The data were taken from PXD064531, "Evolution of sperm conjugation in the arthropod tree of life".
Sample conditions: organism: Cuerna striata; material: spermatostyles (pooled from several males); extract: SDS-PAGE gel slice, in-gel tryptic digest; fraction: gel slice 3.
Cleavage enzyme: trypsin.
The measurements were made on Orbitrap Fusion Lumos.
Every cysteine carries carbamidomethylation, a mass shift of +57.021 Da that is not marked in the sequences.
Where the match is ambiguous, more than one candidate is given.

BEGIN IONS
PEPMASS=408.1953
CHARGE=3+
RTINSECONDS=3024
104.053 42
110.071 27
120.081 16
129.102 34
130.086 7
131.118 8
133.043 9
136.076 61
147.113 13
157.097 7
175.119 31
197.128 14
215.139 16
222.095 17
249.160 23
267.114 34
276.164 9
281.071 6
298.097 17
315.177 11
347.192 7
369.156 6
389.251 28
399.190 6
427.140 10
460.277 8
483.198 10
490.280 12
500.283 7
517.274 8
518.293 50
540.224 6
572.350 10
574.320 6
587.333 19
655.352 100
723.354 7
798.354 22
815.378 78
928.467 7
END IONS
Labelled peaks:
- imm. M, 104.053
- imm. H, 110.071
- imm. C(cam), 133.043
- imm. Y, 136.076
- y1, 175.119
- LT-H2O internal, 197.128
- LT internal, 215.139
- a2, 267.114
- y2, 276.164
- CH internal, 298.097
- y3, 389.251
- y6-H2O^2, 399.190
- CHE internal, 427.140
- y4-H2O, 500.283
- y4, 518.293
- LCHE internal, 540.224
- y5, 655.352
- y6-NH3, 798.354
- y6, 815.378
- y7, 928.467
Peptide candidates:
#1 MYLCHELTR (prob. 99%)
Modified residues: only the fixed ones
Molecular formula: C52H83N15O15S2
Error: +0.5 ppm
Explained intensity: 71%
Bonds covered: 7 of 8
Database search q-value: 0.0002
Source protein: Uncharacterized protein (g.31530, A0A1B6GWY4)
Protein positions: 409-417
Observed mass: 1221.564 Da
Residues the ladder does not order: M1-Y2